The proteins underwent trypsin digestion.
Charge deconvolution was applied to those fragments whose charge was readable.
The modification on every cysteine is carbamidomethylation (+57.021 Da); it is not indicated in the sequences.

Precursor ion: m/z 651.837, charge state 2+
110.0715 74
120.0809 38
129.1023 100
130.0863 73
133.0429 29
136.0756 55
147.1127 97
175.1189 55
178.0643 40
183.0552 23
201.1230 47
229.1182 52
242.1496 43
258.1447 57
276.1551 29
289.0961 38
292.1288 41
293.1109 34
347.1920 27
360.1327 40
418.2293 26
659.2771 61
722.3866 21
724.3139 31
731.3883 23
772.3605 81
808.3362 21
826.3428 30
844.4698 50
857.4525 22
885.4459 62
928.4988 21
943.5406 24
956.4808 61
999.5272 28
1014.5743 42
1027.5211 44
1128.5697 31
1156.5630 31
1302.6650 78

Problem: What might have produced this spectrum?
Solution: CQAVLQSMLPR
Assignment confidence: 95%

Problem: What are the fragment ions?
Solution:
1302.6650  precursor
175.1189  y1
844.4698  y7
1014.5743  y9
360.1327  b3
289.0961  b2
133.0429  a1
943.5406  y8
731.3883  y6